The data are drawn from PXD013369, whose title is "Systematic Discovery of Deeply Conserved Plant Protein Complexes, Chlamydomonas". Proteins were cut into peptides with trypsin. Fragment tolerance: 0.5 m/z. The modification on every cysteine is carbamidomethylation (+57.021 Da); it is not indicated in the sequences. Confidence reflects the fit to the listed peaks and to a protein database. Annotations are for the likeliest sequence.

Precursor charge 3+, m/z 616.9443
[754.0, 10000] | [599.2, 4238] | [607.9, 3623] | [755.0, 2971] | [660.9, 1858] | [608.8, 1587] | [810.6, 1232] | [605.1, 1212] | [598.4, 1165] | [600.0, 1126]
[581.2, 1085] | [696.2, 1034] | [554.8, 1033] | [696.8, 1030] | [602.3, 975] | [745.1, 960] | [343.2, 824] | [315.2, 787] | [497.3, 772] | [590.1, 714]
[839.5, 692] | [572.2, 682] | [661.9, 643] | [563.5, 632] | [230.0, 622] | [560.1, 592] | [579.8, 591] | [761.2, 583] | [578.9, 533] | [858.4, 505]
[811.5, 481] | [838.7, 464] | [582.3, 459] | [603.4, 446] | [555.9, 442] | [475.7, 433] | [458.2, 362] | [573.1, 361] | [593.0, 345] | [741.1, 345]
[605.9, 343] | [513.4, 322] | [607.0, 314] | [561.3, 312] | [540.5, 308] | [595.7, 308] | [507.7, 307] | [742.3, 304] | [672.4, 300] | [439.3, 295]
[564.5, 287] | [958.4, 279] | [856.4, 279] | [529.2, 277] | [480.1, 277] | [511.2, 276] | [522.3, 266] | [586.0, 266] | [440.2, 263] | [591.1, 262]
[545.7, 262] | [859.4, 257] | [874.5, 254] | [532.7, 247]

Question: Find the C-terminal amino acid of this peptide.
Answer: Arginine, written R.

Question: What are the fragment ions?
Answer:
mz,ion
480.1,y4
660.9,y12^2
696.2,y13^2 +A
754.0,y14^2 +D
810.6,y15^2 +I
230.0,b3 +DGG
343.2,b4 +I
458.2,b5 +D
529.2,b6 +A
602.3,y11-18^2
511.2,b6-18
554.8,y10^2 or b11^2

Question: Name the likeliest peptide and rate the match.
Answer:
1) DGGIDAVIDHDGGFM(+15.99)ASR, confident, 99%

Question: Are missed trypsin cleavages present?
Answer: Zero missed sites.

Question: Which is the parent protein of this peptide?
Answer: Uncharacterized protein (CHLRE_06g275650v5, A8HVA6), residues 400 to 417.

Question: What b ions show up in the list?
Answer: b3, b4, b5 and b6.